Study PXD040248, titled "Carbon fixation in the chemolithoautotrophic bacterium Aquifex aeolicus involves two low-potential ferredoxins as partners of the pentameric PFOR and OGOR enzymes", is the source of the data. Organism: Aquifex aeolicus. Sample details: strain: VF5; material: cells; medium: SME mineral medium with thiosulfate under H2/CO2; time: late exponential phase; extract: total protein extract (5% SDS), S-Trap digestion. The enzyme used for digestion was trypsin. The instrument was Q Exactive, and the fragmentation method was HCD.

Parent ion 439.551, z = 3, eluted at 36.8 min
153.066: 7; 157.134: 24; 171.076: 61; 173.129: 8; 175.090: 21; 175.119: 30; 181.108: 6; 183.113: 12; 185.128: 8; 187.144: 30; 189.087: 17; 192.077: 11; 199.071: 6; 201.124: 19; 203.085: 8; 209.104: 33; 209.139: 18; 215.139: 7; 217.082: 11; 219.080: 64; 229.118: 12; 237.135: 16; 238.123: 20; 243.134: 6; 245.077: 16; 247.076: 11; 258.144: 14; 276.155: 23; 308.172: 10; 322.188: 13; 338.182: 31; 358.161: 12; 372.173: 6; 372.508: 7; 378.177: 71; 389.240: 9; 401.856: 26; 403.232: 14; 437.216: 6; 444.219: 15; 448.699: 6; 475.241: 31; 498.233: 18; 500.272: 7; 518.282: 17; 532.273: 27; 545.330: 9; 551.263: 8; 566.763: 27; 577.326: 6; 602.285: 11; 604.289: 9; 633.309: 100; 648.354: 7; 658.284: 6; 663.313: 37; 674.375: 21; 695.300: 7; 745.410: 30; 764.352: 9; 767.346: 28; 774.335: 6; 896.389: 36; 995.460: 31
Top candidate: IAHVEYEHYR (99%)
Modified residues: none
Molecular formula: C60H85N17O17
Matched intensity: 35%
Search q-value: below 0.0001
Protein match: Uncharacterized protein aq_545 (aq_545, O66822)
Measured neutral mass: 1315.631 Da
Residues whose order the peaks leave open: none
Fragment assignments:
153.066: 7 [n/a]; 157.134: 24 [a(2)]; 171.076: 61 [n/a]; 173.129: 8 [n/a]; 175.090: 21 [n/a]; 175.119: 30 [y(1)]; 181.108: 6 [n/a]; 183.113: 12 [n/a]; 185.128: 8 [b(2)]; 187.144: 30 [n/a]; 189.087: 17 [n/a]; 192.077: 11 [n/a]; 199.071: 6 [n/a]; 201.124: 19 [n/a]; 203.085: 8 [n/a]; 209.104: 33 [n/a]; 209.139: 18 [n/a]; 215.139: 7 [n/a]; 217.082: 11 [n/a]; 219.080: 64 [n/a]; 229.118: 12 [n/a]; 237.135: 16 [n/a]; 238.123: 20 [y(3) 2+]; 243.134: 6 [n/a]; 245.077: 16 [n/a]; 247.076: 11 [n/a]; 258.144: 14 [n/a]; 276.155: 23 [n/a]; 308.172: 10 [AHV internal]; 322.188: 13 [b(3)]; 338.182: 31 [y(2)]; 358.161: 12 [n/a]; 372.173: 6 [n/a]; 372.508: 7 [n/a]; 378.177: 71 [y(8) 3+]; 389.240: 9 [n/a]; 401.856: 26 [y(9) 3+]; 403.232: 14 [n/a]; 437.216: 6 [AHVE internal]; 444.219: 15 [n/a]; 448.699: 6 [y(6) 2+]; 475.241: 31 [y(3)]; 498.233: 18 [y(7) 2+]; 500.272: 7 [n/a]; 518.282: 17 [n/a]; 532.273: 27 [n/a]; 545.330: 9 [n/a]; 551.263: 8 [n/a]; 566.763: 27 [y(8) 2+]; 577.326: 6 [n/a]; 602.285: 11 [y(9) 2+]; 604.289: 9 [y(4)]; 633.309: 100 [n/a]; 648.354: 7 [n/a]; 658.284: 6 [n/a]; 663.313: 37 [n/a]; 674.375: 21 [n/a]; 695.300: 7 [n/a]; 745.410: 30 [n/a]; 764.352: 9 [n/a]; 767.346: 28 [y(5)]; 774.335: 6 [n/a]; 896.389: 36 [y(6)]; 995.460: 31 [y(7)]
Apparently also in the isolation window: DMDELEK, charge 2, m/z 440.19; its peaks: b(2) 247.076, y(2) 276.155, y(3) 389.240, y(4) 518.282, y(5) 633.309, y(6) 764.352